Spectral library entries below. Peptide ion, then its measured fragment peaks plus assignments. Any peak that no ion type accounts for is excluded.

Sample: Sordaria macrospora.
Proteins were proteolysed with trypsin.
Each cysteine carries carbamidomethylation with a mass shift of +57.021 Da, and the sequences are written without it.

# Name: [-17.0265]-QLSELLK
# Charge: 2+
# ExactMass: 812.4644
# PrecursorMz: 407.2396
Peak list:
[60.0433, 10] <imm S>
[84.0447, 10] <a1>
[84.0812, 11] <imm K-NH3>
[86.0967, 46] <imm L/I>
[102.0550, 13] <imm E>
[129.1021, 21] <y1-H2O>
[130.0862, 31] <y1-NH3>
[147.1128, 67] <y1>
[189.0870, 10] <SE-CO internal>
[197.1282, 100] <a2>
[199.0713, 27] <SE-H2O internal>
[199.1805, 7] <LL-CO internal>
[217.0816, 40] <SE internal>
[225.1228, 19] <b2>
[227.1749, 4] <LL internal>
[242.1858, 5] <y2-H2O>
[243.1333, 5] <EL internal>
[260.1965, 49] <y2>
[284.1597, 4] <a3>
[286.1754, 3] <y5-H2O 2+>
[294.1450, 5] <b3-H2O>
[295.1817, 3] <y5 2+>
[312.1555, 19] <b3>
[330.1656, 29] <LSE internal>
[373.2805, 43] <y3>
[423.1871, 24] <b4-H2O>
[441.1986, 9] <b4>
[443.2467, 2] <LSEL internal>
[484.3108, 11] <y4-H2O>
[502.3221, 15] <y4>
[571.3451, 7] <y5-H2O>
[589.3557, 47] <y5>
//
Estimated confidence: 99%

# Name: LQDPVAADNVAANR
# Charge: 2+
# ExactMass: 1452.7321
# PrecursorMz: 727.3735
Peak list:
[169.1338, 11] <PV-CO internal>
[175.1189, 3] <y1>
[185.0916, 2] <DP-CO internal>
[197.1283, 8] <PV internal>
[213.0869, 4] <DP internal>
[214.1546, 2] <a2>
[225.1229, 11] <b2-NH3>
[242.1494, 26] <b2>
[244.0927, 18] <QD internal>
[268.1652, 7] <PVA internal>
[289.1619, 3] <y2>
[312.1550, 8] <DPV internal>
[339.2025, 3] <PVAA internal>
[340.1505, 8] <b3-NH3>
[357.1771, 24] <b3>
[360.1999, 6] <y3>
[383.1924, 6] <DPVA internal>
[431.2358, 10] <y4>
[454.2317, 5] <b4>
[530.3014, 3] <y5>
[549.2888, 7] <y11 2+>
[553.2993, 3] <b5>
[624.3349, 3] <b6>
[644.3475, 22] <y6>
[695.3716, 2] <b7>
[759.3707, 24] <y7>
[830.4084, 39] <y8>
[901.4491, 66] <y9>
[1000.5189, 14] <y10>
[1097.5706, 100] <y11>
[1212.5969, 54] <y12>
//
Estimated confidence: 99%

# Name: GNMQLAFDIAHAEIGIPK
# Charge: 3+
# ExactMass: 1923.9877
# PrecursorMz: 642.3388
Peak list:
[147.1129, 13] <y1>
[155.0449, 12] <b2-NH3>
[172.0714, 35] <b2>
[185.1286, 4] <LA internal>
[226.1544, 16] <y2-H2O>
[244.1651, 100] <y2>
[260.1066, 16] <MQ internal>
[286.0846, 17] <b3-NH3>
[303.1115, 16] <b3>
[334.1393, 11] <AFD internal>
[414.1426, 8] <b4-NH3>
[447.2227, 7] <LAFD internal>
[691.3745, 5] <y13 2+>
[727.4249, 7] <y7>
[803.4399, 7] <y15-NH3 2+>
[864.4962, 28] <y8>
[935.5321, 16] <y9>
[1163.6357, 16] <y11>
[1381.7443, 4] <y13>
//
Estimated confidence: 99%